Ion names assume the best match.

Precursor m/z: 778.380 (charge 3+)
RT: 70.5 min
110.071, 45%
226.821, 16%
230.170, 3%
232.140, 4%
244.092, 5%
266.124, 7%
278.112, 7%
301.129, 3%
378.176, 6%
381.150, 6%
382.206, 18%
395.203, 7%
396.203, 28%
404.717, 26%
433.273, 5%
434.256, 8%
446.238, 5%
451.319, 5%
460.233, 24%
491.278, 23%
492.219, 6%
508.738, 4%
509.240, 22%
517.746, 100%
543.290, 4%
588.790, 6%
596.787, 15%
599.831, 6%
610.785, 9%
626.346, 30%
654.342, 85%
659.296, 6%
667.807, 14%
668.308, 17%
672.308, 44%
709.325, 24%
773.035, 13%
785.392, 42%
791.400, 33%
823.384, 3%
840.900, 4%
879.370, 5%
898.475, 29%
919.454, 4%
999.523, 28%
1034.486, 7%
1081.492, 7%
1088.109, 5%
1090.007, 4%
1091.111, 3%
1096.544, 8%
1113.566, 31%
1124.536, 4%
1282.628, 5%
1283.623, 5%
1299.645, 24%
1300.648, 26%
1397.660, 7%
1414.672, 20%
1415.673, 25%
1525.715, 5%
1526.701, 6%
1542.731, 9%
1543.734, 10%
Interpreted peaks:
232.140 y2
395.203 y3
509.240 y4
672.308 y5
785.392 y6
898.475 y7
999.523 y8
1113.566 y9
1299.645 y10
1414.672 y11
1542.731 y12
434.256 b1
491.278 b2
654.342 b3
791.400 b4
396.203 b4(2+)
919.454 b5
460.233 b5(2+)
1034.486 b6
517.746 b6(2+)
610.785 b7(2+)
667.807 b8(2+)
378.176 y3-NH3
492.219 y4-NH3
1096.544 y9-NH3
1282.628 y10-NH3
1525.715 y12-NH3
508.738 b6-H2O(2+)
659.296 b8-NH3(2+)
709.325 b9-H2O(2+)
626.346 a3
244.092 int. QD
266.124 int. HQ
278.112 int. YN
301.129 int. YH
381.150 int. HQD
110.071 immonium H
668.308 b8(2+)+i
1283.623 y10-NH3+i
1300.648 y10+i
1415.673 y11+i
1543.734 y12+i
Candidate peptides:
* (tmtpro)-EGYHQDWNTLIYNYGR - very strong, 99%
PTMs: a TMTpro tag on the N-terminus
Formula: C100[13C]7H150N26[15N]2O31
Calculated monoisotopic mass: 2332.1197 Da
Matched intensity: 83%
Bonds covered: 14 of 15
Stretches of unproven order: G15-R16

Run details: Digestion enzyme: trypsin. The spectra were recorded on Orbitrap Fusion Lumos.